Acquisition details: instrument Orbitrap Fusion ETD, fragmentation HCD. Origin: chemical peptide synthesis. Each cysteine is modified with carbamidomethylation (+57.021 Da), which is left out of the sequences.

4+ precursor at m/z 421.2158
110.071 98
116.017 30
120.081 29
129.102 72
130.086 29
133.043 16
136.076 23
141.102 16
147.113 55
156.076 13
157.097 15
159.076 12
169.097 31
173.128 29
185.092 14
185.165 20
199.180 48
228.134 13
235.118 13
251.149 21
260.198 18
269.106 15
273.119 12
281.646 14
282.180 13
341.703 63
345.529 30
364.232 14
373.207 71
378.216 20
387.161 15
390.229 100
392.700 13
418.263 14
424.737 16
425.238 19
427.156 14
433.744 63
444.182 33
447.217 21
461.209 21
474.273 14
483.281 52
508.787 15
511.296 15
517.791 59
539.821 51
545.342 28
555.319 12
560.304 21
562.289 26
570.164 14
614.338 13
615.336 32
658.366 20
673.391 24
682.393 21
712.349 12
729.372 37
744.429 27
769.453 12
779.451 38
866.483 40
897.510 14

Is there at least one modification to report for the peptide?
None.

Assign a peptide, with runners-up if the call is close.
TGNNGCLVSPHIREK (prob. 99%)

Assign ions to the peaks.
110.071 is immonium H, 129.102 is y1-H2O, 130.086 is y1-NH3, 133.043 is immonium C(cam), 147.113 is y1, 157.097 is internal SP-CO, 159.076 is b2, 185.092 is internal SP, 235.118 is internal PH, 251.149 is internal HI, 273.119 is b3, 341.703 is y5 2+, 387.161 is b4, 390.229 is y6 2+, 424.737 is y7-H2O 2+, 427.156 is b5-NH3, 433.744 is y7 2+, 444.182 is b5, 474.273 is y8-H2O 2+, 483.281 is y8 2+, 539.821 is y9 2+, 545.342 is y4, 682.393 is y5, 779.451 is y6, 866.483 is y7

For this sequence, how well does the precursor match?
Theoretical m/z = 421.2164, thus error = -1.5 ppm.

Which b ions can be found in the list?
b2, b3, b4 and b5.

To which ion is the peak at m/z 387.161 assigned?
m/z: 387.161 | Ion: b4 | Description: the first 4 residues (TGNN), charge 1+

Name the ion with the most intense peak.
The m/z 390.229 peak is y6 2+, meaning the last 6 residues (PHIREK), charge 2+.